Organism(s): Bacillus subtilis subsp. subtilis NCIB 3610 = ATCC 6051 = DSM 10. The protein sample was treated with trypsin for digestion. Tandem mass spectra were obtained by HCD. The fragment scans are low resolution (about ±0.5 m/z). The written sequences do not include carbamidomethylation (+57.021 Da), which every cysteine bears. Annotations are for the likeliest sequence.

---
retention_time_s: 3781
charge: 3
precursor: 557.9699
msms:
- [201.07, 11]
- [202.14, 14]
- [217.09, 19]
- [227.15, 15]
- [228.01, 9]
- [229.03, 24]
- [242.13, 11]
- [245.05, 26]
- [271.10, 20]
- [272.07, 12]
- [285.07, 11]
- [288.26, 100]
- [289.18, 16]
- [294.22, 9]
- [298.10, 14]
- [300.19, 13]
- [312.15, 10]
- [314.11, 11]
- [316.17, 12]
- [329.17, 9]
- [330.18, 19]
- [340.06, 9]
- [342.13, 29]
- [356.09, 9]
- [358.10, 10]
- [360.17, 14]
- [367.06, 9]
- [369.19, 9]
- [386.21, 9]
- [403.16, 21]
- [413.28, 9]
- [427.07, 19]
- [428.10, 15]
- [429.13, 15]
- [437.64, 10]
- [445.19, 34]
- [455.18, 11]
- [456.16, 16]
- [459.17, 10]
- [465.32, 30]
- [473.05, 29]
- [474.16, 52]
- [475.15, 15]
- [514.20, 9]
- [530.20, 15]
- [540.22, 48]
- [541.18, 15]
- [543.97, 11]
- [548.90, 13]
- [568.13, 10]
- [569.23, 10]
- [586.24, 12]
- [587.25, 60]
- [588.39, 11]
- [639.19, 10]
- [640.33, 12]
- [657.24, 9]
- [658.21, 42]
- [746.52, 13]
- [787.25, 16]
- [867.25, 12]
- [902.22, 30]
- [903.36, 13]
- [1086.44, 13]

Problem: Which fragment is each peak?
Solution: {"288.26": "y2 +IR", "403.16": "y3 +D", "474.16": "y4 +A", "587.25": "y5 +L", "658.21": "y6 +A", "787.25": "y7 +E", "902.22": "y8 +D", "1086.44": "y10 +AI", "543.97": "y10^2+", "360.17": "b4", "473.05": "b5 +I", "586.24": "b6 +L", "657.24": "b7 +A", "342.13": "b4-H2O", "455.18": "b5-H2O", "568.13": "b6-H2O", "639.19": "b7-H2O", "445.19": "a5", "202.14": "b2 or y3^2+", "271.10": "y2-NH3 or b3-H2O", "456.16": "b5-NH3 or y4-H2O", "569.23": "b6-NH3 or y5-H2O", "640.33": "y6-H2O or b7-NH3", "475.15": "y4 isotope", "588.39": "y5 isotope", "903.36": "y8 isotope"}

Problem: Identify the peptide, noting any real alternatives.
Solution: SNSAILAIDEALADIR (99%)

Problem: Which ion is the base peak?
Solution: Ion: y2. m/z: 288.26. Corresponds to the last 2 residues (IR), charge 1+.